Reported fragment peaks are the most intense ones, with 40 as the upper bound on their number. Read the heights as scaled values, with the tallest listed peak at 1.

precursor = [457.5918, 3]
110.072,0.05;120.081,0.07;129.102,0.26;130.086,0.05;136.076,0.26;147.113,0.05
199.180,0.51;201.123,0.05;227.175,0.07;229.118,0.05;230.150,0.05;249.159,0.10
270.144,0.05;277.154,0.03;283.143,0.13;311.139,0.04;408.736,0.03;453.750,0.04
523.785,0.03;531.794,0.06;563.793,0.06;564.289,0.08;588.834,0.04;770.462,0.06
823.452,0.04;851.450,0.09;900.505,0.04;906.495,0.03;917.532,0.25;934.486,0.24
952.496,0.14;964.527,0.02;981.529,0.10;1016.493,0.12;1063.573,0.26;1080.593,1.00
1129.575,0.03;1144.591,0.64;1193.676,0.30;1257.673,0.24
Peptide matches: {"IIYFARKANM[Oxidation]K": 0.90}
Modifications: oxidation on M10
Monoisotopic mass: 1369.7540 Da
Precursor error: -0.3 ppm
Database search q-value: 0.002
Protein match: Vascular cell adhesion protein 1 (VCAM1, P19320)
Location: 716-726
Interpreted peaks: 1080.593 is y9-CH4SO, 1144.591 is y9, 199.180 is a2, 1193.676 is y10-CH4SO, 136.076 is imm. Y, 129.102 is y1-H2O, 917.532 is y8-CH4SO, 1257.673 is y10, 981.529 is y8, 564.289 is y9-NH3^2, 120.081 is imm. F, 227.175 is b2, 770.462 is y7-CH4SO, 147.113 is y1, 230.150 is y2-CH4SO, 130.086 is y1-NH3

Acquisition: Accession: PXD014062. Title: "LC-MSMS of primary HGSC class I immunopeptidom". Source species: Homo sapiens. Sample conditions: material: ovarian tumor tissue; clinical group: high-grade serous ovarian carcinoma; extract: MHC class I immunoprecipitated peptides (W6/32). Measurement was carried out with no protease digestion. What were the spectra measured on? Q Exactive HF.